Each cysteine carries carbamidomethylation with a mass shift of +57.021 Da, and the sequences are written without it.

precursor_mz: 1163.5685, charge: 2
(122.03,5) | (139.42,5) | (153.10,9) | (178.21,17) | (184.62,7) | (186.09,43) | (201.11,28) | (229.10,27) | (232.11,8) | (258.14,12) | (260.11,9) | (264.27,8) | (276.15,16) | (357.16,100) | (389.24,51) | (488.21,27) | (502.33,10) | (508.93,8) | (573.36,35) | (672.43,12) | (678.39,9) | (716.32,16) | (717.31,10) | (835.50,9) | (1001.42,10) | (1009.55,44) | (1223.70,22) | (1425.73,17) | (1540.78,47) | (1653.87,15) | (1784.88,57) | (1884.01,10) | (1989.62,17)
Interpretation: GQPMQMLDSDTISSYVAIIEK
ID confidence: 0.99
PTMs: none | Monoisotopic mass: 2325.1232 Da | Mass error: -0.3 ppm | Explained intensity: 77% | Bond coverage: 13 of 20 | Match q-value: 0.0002 | Source protein: Proteasome subunit alpha type (LOC113493235, A0A7E5VF40) | Location: 216-236 | Species: Trichoplusia ni | Observed mass: 2325.122 Da
Peaks accounted for: 186.09: b2 | 201.11: internal PM-CO | 229.10: internal PM | 258.14: y2-H2O | 260.11: internal MQ | 276.15: y2 | 357.16: internal QPM | 389.24: y3 | 502.33: y4 | 573.36: y5 | 672.43: y6 | 835.50: y7 | 1009.55: y9 | 1223.70: y11 | 1425.73: y13 | 1540.78: y14 | 1653.87: y15 | 1784.88: y16

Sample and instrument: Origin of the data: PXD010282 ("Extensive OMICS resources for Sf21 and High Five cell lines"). Species listed for the study: Spodoptera frugiperda and Trichoplusia ni. The sample: strain: High Five; material: cells; extract: tryptic peptides, high pH reversed-phase prefractionated; method: MaxQuant Andromeda peak list, HCD FTMS. Proteins were cut into peptides with trypsin. Fragments with a clear isotope pattern were recalculated as singly charged ions.